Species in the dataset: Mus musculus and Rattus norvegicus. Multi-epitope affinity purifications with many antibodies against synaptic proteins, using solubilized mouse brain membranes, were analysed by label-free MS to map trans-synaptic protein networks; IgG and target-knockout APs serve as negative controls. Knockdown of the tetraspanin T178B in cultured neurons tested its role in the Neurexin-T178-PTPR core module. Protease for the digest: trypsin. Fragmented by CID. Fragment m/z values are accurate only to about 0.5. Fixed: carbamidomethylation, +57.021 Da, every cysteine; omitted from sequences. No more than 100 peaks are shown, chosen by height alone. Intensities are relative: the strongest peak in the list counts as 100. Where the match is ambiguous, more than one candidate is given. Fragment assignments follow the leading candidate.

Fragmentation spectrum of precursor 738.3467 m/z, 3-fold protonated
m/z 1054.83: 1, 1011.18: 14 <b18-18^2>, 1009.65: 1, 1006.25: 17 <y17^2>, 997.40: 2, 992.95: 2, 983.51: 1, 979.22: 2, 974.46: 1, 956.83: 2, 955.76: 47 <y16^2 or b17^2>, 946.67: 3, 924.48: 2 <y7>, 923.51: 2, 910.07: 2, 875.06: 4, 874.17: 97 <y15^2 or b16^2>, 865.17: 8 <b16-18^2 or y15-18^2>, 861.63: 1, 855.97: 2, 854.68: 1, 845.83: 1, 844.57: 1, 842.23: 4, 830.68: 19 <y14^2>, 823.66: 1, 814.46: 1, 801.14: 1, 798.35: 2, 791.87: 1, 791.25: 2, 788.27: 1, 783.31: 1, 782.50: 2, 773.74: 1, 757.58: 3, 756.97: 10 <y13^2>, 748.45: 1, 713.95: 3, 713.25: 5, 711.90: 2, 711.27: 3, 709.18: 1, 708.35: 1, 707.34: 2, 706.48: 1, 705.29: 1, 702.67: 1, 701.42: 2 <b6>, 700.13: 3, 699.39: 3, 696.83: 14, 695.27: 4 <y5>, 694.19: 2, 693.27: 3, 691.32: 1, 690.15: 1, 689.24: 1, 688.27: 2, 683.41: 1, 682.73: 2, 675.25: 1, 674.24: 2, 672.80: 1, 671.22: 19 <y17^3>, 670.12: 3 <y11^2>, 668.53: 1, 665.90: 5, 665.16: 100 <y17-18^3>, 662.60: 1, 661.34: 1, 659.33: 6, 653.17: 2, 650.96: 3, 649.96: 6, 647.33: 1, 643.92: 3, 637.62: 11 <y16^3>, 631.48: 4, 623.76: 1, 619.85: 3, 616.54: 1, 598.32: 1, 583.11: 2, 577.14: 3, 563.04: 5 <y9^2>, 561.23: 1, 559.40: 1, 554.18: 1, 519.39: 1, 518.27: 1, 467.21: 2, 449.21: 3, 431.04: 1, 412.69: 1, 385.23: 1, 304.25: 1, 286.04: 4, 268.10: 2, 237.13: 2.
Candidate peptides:
1. DSTYSM[+15.9949]SSTLSLTKVEYER (99%)
PTMs: oxidation on M6; Calculated mass: 2212.0205 Da; Error: -1.0 ppm; Intensity explained: 67%; Bond coverage: 8 of 18; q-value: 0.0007; Protein: Ig kappa chain C region, A allele (P01836); Residues: 62-80; Taxon: Rattus norvegicus; Precursor neutral mass: 2212.018 Da; Residues whose order the peaks leave open: D1-S2, Y4-S5, T9-L10, S11-L12, T13-K14, V15-R19